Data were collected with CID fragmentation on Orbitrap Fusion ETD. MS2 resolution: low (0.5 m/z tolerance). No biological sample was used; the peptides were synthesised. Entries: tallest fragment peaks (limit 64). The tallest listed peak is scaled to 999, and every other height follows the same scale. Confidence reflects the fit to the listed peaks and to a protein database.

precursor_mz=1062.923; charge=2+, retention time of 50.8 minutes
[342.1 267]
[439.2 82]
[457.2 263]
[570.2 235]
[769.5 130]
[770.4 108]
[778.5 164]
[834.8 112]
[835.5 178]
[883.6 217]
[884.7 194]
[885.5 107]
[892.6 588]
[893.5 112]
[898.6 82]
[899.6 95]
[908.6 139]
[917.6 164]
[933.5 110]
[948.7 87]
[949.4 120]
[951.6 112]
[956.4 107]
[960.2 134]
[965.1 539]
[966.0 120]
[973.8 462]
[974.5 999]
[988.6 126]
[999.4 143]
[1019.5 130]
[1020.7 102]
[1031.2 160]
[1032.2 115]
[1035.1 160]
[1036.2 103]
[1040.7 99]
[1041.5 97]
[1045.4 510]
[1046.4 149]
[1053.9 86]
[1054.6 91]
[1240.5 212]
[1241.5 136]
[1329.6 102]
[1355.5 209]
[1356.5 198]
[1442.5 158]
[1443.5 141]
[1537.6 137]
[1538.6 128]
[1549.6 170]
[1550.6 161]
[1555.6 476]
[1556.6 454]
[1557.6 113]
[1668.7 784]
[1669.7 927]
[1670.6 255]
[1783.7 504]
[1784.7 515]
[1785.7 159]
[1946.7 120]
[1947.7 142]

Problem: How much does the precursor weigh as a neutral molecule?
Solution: 2123.831 Da, found by subtracting 1.00728 from the m/z and multiplying the difference by 2.

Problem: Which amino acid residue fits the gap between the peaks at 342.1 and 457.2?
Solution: A difference of 115.1 is observed; it matches aspartate (D), residue mass 115.0.

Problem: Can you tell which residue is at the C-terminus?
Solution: Cysteine, written C.

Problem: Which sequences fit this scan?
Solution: DLESMGYHFC[Carbamidomethyl]DSLLDYC[Carbamidomethyl]
Confidence in the match: firm

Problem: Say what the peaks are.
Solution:
- y2, 342.1
- y3-H2O, 439.2
- y3, 457.2
- y4, 570.2
- b15++, 892.6
- b8, 933.5
- b16-H2O++, 965.1
- b16++, 973.8
- y8, 1045.4
- y8 isotope, 1046.4
- p-H2O++, 1053.9
- b10, 1240.5
- b10 isotope, 1241.5
- y10, 1329.6
- b11, 1355.5
- b11 isotope, 1356.5
- b12, 1442.5
- b12 isotope, 1443.5
- b13-H2O, 1537.6
- b13-H2O isotope, 1538.6
- y12, 1549.6
- y12 isotope, 1550.6
- b13, 1555.6
- b13 isotope, 1556.6
- b14, 1668.7
- b14 isotope, 1669.7
- b15, 1783.7
- b15 isotope, 1784.7
- b16, 1946.7
- b16 isotope, 1947.7

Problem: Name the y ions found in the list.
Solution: y2, y3, y4, y8, y10 and y12.

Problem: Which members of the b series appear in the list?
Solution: b8, b10, b11, b12, b13, b14, b15 and b16.

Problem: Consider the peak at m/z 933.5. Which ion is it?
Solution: That's b8 at m/z 933.5, in other words the first 8 residues (DLESMGYH), charge 1+.